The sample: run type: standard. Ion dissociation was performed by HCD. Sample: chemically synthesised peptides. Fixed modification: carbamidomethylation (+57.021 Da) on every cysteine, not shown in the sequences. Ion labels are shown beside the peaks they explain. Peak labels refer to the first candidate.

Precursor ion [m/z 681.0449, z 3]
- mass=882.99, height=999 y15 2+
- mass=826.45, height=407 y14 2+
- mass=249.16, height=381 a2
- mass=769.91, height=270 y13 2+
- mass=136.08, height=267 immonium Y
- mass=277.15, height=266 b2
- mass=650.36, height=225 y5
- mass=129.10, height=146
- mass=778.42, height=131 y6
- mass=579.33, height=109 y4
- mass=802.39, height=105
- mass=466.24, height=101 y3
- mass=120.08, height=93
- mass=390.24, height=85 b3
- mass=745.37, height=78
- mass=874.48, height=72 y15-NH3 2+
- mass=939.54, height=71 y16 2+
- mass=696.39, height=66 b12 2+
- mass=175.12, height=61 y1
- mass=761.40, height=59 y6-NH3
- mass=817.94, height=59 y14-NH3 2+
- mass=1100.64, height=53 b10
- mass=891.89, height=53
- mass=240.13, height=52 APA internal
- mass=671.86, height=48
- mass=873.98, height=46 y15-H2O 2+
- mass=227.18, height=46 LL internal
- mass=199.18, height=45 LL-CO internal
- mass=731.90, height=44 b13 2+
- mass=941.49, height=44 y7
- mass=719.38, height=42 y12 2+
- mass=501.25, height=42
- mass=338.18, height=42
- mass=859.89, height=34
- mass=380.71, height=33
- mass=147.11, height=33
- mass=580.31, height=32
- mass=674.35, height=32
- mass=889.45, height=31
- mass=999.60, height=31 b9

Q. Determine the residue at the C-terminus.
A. R, that is, arginine.

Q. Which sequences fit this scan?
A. YLLITRAPATYQALYQR (prob. 0.99)

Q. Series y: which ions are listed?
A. y1, y3, y4, y5, y6, y7, y12, y13, y14, y15 and y16.

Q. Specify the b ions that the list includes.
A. b2, b3, b9, b10, b12 and b13.

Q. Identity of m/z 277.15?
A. The ion observed at m/z 277.15 is b2. It represents the first 2 residues (YL), charge 1+.

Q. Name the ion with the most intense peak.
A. The signal at m/z 882.99 is annotated y15 2+: the last 15 residues (LITRAPATYQALYQR), charge 2+.